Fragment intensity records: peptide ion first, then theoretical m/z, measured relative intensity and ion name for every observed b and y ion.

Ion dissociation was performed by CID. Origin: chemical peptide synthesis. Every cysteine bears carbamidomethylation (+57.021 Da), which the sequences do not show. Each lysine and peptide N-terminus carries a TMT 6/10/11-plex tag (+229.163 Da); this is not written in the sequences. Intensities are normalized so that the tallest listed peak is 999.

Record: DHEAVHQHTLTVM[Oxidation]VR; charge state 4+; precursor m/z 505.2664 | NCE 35
175.119;64[y_1]  241.632;48[b_2++]  274.187;113[y_2]  306.153;177[b_3++]  306.826;16[b_6+++]  311.173;16[y_5++]  341.672;290[b_4++]  345.197;483[b_1]  349.512;16[b_7+++]  367.715;16[y_6++]
391.206;129[b_5++]  395.198;129[b_8+++]  413.221;177[y_10+++]  418.239;81[y_7++]  421.223;81[y_3]  428.881;354[b_9+++]  446.243;48[y_11+++]  459.735;64[b_6++]  466.576;145[b_10+++]  469.922;161[y_12+++]
482.256;193[b_2]  486.768;193[y_8++]  520.291;177[y_4]  523.764;628[b_7++]  533.281;97[b_12+++]  550.798;64[y_9++]  558.623;612[y_14+++]  582.293;32[b_13+++]  592.294;274[b_8++]  611.299;97[b_3]
615.316;161[b_14+++]  619.327;81[y_10++]  621.339;999[y_5]  642.818;97[b_9++]  668.861;97[y_11++]  682.336;64[b_4]  699.360;32[b_10++]  704.380;145[y_12++]  734.423;129[y_6]  781.404;48[b_5]
835.471;48[y_7]

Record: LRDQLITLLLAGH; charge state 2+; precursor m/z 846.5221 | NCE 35
284.135;60[y_3]  397.219;90[y_4]  484.808;30[b_6++]  499.355;20[b_2]  510.303;70[y_5]  535.332;90[b_7++]  591.874;450[b_8++]  597.348;20[y_11++]  614.382;160[b_3]  623.388;40[y_6]
648.416;999[b_9++]  704.958;749[b_10++]  724.435;140[y_7]  740.477;589[b_11++]  742.441;40[b_4]  768.987;579[b_12++]  855.525;30[b_5]  950.603;10[y_9]  968.609;180[b_6]  1069.657;70[b_7]
1078.662;80[y_10]  1182.741;160[b_8]  1193.689;20[y_11]  1295.825;250[b_9]  1349.790;10[y_12]  1408.909;260[b_10]  1479.946;310[b_11]  1536.968;430[b_12]

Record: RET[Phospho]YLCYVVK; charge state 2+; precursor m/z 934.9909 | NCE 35
376.276;300[y_1]  386.271;170[b_1]  475.344;190[y_2]  515.314;60[b_2]  574.413;110[y_3]  648.288;40[b_7++]  677.838;10[y_8++]  696.328;30[b_3]  697.823;30[b_8++]  737.476;200[y_4]
742.359;20[y_9++]  747.357;140[b_9++]  859.391;80[b_4]  897.507;260[y_5]  972.475;140[b_5]  1010.591;310[y_6]  1132.506;30[b_6]  1173.654;999[y_7]  1295.569;70[b_7]  1354.668;50[y_8]
1394.638;130[b_8]  1483.711;20[y_9]  1493.706;200[b_9]

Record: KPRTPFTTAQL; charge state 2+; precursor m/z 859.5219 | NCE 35
587.428;699[b_1]  593.379;80[b_6++]  643.903;70[b_7++]  680.361;90[y_6]  694.427;360[b_8++]  729.945;460[b_9++]  777.414;70[y_7]  793.975;999[b_10++]  840.582;70[b_3]  878.462;20[y_8]
941.630;70[b_4]  1034.563;10[y_9]  1131.616;909[y_10]  1185.751;40[b_6]  1286.798;40[b_7]  1387.846;40[b_8]  1458.883;120[b_9]